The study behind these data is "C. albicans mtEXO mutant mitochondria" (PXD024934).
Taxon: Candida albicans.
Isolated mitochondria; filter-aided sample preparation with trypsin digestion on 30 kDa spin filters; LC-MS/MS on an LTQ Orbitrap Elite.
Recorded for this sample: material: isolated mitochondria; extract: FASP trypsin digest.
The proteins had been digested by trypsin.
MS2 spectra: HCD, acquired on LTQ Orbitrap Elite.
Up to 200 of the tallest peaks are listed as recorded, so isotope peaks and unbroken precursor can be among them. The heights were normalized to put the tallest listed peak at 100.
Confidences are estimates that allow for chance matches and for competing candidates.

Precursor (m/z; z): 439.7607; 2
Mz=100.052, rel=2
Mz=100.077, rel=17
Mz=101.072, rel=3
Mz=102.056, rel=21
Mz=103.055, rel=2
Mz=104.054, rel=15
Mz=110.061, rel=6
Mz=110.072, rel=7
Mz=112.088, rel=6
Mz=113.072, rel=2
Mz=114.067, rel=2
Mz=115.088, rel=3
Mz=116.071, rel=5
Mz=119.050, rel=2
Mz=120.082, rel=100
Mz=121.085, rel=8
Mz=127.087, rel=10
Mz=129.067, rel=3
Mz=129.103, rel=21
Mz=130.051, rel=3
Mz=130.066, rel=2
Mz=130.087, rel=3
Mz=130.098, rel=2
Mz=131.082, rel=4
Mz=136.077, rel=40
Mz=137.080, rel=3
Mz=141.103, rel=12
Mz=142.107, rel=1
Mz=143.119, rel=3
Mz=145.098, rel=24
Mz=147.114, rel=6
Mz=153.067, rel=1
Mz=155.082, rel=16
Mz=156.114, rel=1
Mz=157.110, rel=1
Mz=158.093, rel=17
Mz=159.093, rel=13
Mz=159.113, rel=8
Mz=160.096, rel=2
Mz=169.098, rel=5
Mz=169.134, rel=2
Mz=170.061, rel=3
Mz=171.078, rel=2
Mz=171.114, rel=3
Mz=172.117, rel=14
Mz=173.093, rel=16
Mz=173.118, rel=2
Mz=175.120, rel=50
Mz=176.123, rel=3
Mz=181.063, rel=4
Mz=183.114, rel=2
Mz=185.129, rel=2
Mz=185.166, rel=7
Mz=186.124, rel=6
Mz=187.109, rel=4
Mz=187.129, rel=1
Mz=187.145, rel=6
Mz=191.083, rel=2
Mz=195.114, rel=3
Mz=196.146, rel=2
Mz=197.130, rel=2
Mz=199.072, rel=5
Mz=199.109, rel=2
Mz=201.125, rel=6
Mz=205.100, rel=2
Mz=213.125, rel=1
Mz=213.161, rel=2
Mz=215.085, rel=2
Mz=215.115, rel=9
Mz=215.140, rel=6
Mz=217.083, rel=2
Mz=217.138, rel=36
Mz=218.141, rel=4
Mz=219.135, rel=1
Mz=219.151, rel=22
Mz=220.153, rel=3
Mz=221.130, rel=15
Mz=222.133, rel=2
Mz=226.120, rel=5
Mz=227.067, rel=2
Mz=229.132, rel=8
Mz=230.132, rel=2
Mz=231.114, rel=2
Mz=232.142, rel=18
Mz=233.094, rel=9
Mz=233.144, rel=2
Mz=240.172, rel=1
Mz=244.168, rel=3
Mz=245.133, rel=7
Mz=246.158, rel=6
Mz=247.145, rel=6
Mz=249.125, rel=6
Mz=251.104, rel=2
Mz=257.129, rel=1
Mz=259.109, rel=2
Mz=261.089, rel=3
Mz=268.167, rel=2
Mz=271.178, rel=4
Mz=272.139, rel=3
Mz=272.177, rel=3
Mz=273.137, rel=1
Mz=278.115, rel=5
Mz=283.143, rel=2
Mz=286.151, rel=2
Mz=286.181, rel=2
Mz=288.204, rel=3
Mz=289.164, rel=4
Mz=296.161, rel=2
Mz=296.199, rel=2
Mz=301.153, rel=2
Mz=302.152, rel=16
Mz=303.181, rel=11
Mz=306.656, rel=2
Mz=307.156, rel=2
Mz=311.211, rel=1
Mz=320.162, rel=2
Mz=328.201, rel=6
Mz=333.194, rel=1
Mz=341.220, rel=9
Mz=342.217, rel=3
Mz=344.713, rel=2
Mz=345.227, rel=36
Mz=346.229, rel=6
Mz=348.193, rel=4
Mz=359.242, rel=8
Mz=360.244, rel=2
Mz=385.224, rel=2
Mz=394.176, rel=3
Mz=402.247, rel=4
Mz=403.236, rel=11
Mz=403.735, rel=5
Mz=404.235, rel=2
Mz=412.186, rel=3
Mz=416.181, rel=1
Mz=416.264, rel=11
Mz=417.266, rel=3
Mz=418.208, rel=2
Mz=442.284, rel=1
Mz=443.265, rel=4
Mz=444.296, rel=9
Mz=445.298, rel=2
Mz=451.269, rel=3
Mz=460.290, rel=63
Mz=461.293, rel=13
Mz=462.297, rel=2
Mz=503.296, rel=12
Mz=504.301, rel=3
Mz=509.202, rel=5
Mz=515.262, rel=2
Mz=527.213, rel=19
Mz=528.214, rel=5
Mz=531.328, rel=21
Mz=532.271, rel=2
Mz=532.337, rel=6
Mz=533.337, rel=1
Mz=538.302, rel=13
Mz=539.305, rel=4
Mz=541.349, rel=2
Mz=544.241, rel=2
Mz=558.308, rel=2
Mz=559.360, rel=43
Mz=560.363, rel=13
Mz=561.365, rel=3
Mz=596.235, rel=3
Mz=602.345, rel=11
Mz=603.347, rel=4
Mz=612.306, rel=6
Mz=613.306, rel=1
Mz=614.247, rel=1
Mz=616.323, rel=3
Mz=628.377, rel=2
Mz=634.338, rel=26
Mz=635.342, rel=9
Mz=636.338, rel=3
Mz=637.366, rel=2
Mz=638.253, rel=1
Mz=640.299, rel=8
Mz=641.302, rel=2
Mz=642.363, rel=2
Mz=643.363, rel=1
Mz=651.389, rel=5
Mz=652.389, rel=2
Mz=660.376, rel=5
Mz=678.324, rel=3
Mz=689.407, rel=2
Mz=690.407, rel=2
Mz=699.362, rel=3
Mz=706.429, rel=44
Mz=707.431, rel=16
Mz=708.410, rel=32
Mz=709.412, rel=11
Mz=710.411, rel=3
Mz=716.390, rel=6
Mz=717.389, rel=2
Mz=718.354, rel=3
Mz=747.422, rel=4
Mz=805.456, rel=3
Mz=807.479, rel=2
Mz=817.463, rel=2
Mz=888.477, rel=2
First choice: ATFVTLAR - confident
Modified residues: none | Formula: C40H67N11O11 | Calculated mass: 877.5022 Da | Precursor error: +5.3 ppm | Bond coverage: 7 of 7 | Observed mass: 877.507 Da | Stretches of unproven order: none
What each peak is:
112.088,imm R-NH3
120.082,imm F
121.085,imm F 13C
145.098,a2+
155.082,b2-H2O+
157.110,y1-H2O+
158.093,y1-NH3+
173.093,b2+
175.120,y1+
176.123,y1+ 13C
229.132,y2-NH3+
246.158,y2+
268.167,internal TLA-H2O
271.178,y5-H2O++
286.181,internal TLA
302.152,b3-H2O+
320.162,b3+
342.217,y3-NH3+
344.713,y6-H2O++
348.193,internal TFV
359.242,y3+
360.244,y3+ 13C
442.284,y4-H2O+
443.265,y4-NH3+
460.290,y4+
461.293,y4+ 13C
462.297,y4+ 13C2
541.349,y5-H2O+
559.360,y5+
560.363,y5+ 13C
561.365,y5+ 13C2
689.407,y6-NH3+
706.429,y6+
707.431,y6+ 13C
807.479,y7+
Likely interfering peptide: APGLSYLR, 2+, precursor 438.75. Ions: b2+ 169.098, b3+ 226.120, y2+ 288.204, y3+ 451.269, y4+ 538.302, y5+ 651.389, y6+ 708.410, y7+ 805.456